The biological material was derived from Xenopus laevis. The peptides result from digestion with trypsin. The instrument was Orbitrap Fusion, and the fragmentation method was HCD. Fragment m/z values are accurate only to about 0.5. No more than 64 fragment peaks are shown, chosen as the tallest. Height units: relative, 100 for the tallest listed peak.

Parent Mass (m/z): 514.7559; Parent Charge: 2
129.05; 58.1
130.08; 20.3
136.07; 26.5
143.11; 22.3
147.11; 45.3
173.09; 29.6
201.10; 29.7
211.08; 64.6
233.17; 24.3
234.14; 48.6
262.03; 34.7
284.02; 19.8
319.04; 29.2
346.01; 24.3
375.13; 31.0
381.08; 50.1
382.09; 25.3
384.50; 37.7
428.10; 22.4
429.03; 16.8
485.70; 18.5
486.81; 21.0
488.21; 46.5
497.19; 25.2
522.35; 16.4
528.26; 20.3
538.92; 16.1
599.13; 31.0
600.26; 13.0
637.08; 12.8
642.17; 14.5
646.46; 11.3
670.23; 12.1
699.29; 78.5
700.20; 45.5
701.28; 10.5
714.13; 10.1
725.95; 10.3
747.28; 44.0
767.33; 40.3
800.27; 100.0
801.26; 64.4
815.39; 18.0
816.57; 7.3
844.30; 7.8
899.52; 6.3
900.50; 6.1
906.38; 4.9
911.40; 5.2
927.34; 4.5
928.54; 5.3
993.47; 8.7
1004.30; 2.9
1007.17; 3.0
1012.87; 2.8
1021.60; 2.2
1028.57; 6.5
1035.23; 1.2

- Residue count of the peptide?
  A total of 9 residues.

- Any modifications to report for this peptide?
  Reportable modification: yes; acetylation on the N-terminus.

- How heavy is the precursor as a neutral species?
  The m/z less the proton mass (1.00728), all multiplied by 2, is 1027.497 Da.

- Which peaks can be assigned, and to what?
  147.11 y1; 234.14 y2; 381.08 y3; 528.26 y4; 642.17 y5; 699.29 y6; 800.27 y7; 899.52 y8; 129.05 y1-H2O; 211.08 b2-H2O; 201.10 a2; 700.20 y6 iso1; 801.26 y7 iso1

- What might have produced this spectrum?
  (+42.01)-SVTGNFFSK [99%]

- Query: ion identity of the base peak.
  The ion observed at m/z 800.27 is y7. It represents the last 7 residues (TGNFFSK), charge 1+.

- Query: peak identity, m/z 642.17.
  m/z 642.17 = y5; the last 5 residues (NFFSK), charge 1+.

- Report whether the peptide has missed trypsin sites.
  It has none.